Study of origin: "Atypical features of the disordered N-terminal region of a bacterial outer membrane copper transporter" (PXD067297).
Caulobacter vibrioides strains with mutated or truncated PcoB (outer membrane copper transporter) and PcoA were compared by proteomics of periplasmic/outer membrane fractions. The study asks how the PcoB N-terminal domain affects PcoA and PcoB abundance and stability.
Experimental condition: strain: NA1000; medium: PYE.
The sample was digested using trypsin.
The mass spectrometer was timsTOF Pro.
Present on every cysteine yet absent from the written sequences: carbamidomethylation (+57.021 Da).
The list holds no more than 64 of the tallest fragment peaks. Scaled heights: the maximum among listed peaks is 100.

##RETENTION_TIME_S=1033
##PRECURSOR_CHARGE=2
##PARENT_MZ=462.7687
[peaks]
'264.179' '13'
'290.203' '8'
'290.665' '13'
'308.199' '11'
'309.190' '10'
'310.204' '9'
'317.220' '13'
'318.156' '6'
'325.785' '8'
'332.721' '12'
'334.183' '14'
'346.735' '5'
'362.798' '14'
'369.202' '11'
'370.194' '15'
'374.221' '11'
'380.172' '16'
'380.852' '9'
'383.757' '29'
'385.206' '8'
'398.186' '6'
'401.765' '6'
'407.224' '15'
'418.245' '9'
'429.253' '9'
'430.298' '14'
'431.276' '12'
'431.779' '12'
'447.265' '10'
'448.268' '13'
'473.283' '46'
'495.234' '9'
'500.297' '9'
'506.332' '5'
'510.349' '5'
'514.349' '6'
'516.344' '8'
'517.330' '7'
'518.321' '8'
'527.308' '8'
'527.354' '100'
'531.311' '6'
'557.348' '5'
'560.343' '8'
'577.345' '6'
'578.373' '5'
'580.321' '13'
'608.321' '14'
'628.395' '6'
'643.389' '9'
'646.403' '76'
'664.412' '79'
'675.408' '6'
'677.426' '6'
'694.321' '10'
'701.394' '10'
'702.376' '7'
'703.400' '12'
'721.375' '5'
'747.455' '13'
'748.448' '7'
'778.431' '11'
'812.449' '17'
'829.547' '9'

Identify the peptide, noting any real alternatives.
IM[Oxidation]HPLVAK
Confidence: 0.98

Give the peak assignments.
264.179 y5 2+, 317.220 y3, 370.194 a3, 380.172 b3-H2O, 398.186 b3, 430.298 y4, 495.234 b4, 527.354 y5, 608.321 b5, 643.389 b6-CH4SO, 664.412 y6, 747.455 y7-CH4SO, 778.431 b7

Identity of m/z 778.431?
mz=778.431; ion=b7; description=the first 7 residues (IMHPLVA), charge 1+

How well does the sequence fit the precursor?
The calculated m/z equals 462.7704; accordingly, the error equals -3.7 ppm.

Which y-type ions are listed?
y3, y4, y5 and y6.

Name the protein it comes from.
Pyruvate, phosphate dikinase (CCNA_01538, A0A0H3C7L8), residues 723 to 730.